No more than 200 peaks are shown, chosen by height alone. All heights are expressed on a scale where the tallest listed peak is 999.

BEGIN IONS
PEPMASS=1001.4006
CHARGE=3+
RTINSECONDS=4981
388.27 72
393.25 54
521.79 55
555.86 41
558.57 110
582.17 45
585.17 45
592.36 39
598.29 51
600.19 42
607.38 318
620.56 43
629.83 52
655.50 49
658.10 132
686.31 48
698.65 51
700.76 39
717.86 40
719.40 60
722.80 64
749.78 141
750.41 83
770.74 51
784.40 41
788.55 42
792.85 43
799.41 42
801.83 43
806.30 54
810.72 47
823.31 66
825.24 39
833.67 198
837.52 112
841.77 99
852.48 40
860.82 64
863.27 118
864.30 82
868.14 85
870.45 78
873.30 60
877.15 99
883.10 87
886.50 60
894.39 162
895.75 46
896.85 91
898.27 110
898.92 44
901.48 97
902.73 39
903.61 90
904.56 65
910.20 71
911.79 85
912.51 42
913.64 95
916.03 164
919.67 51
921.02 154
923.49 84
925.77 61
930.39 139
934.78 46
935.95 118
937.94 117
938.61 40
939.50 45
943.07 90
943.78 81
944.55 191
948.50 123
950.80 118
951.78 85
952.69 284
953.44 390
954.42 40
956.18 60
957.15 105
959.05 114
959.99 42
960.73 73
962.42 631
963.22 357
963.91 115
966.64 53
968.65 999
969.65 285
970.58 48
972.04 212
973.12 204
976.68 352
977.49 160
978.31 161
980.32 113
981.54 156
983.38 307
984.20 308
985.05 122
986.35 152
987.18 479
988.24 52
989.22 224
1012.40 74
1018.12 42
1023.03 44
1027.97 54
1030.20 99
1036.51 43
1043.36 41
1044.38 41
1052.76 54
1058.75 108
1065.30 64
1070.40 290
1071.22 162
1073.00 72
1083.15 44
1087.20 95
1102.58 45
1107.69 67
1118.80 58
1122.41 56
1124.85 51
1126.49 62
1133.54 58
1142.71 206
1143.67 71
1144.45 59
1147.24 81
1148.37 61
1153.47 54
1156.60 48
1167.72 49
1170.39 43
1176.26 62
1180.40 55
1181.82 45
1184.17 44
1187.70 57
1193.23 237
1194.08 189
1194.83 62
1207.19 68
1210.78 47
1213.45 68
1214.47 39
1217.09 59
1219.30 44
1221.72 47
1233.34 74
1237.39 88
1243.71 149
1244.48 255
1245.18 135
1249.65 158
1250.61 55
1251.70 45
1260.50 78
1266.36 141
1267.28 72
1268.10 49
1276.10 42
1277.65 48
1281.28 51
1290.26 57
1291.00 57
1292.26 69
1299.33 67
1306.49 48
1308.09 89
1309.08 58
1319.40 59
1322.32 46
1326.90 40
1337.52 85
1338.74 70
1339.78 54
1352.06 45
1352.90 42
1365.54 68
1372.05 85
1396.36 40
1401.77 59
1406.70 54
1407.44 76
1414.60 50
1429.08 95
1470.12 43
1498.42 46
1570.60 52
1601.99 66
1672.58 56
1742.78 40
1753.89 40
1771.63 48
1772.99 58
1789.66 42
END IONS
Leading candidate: GYSYFTGSS(ph)PPLS(ph)PSTPSES(ph)PTFSPGK (70%) / GYSYFTGSS(ph)PPLS(ph)PSTPS(ph)ESPTFSPGK (15%) / GYSYFTGSS(ph)PPLS(ph)PSTPSESPTFS(ph)PGK (5%)
Localization is not certain.
Peaks accounted for, taking the likeliest candidate: 388.27 [y4]; 1213.45 [y11]; 607.38 [y11^2]; 749.78 [y14^2]; 833.67 [y15^2]; 987.18 [y18^2]; 1070.40 [y19^2]; 1142.71 [y21^2]; 1193.23 [y22^2]; 1266.36 [y23^2]; 719.40 [b6]; 863.27 [b8]; 1030.20 [b9]; 1337.52 [b12]; 1789.66 [b16]; 943.78 [b17^2]; 1308.09 [b23^2]; 968.65 [parent-H3PO4^3]; 864.30 [b8 isotope]; 1214.47 [y11 isotope]

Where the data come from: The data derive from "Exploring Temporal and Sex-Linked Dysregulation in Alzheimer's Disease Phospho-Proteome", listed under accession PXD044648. The sample under study is from Mus musculus. Recorded for this sample: material: hippocampus; time: 9 months of age; extract: TiO2-enriched phosphopeptides. enzyme=trypsin. MS instrument: LTQ Orbitrap Elite | fragmentation: CID. Fragment masses are of low resolution, good to about 0.5 m/z.